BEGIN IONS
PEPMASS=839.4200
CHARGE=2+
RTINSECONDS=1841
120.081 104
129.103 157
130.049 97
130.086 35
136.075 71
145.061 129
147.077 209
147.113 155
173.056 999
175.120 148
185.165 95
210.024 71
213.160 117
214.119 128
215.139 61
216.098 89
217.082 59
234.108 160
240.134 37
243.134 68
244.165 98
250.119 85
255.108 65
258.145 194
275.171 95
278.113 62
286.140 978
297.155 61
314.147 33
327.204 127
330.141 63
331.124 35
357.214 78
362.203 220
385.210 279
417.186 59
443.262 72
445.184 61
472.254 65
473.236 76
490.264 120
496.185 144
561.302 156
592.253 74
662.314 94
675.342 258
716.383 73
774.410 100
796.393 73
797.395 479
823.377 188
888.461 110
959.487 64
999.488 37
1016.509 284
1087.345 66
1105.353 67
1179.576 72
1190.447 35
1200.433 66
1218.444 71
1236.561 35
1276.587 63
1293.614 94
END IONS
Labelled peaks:
147.11,y1
275.17,y2
362.20,y3
490.26,y4
561.30,y5
675.34,y6
774.41,y7
888.46,y8
959.49,y9
1016.51,y10
1179.58,y11
1293.61,y12
173.06,b1
286.14,b2
385.21,b3
662.31,b5
129.10,y1-H2O
130.09,y1-NH3
472.25,y4-H2O
473.24,y4-NH3
999.49,y10-NH3
1276.59,y12-NH3
145.06,a1
258.15,a2
357.21,a3
185.17,int. LV-CO
213.16,int. LV
214.12,int. VN
216.10,int. QS
250.12,int. NY-CO
278.11,int. NY
314.15,int. NAQ
327.20,int. LVN
136.08,immonium Y
Top hit: (+43.01)-ELVNYGANVNAQSQK
Match confidence: high, 90%
Precursor error: +8.1 ppm
Cleavages seen: 14 of 14
Source protein: Ankyrin-1 (ANK1, P16157)
Position in protein: 96-110
Species: Homo sapiens
Order taken from the database: none

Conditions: The sample was prepared from Homo sapiens. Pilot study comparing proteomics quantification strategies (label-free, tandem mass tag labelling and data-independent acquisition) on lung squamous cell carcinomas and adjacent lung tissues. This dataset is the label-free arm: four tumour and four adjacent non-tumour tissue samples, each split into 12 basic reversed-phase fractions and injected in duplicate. Conditions of this sample: material: lung tissue; clinical group: adjacent non-tumor lung; method: label-free LC-MS/MS, Q Exactive, basic reversed-phase fractionation; fraction: bRPLC fraction 09. The protease here was trypsin. Fragmentation method: HCD.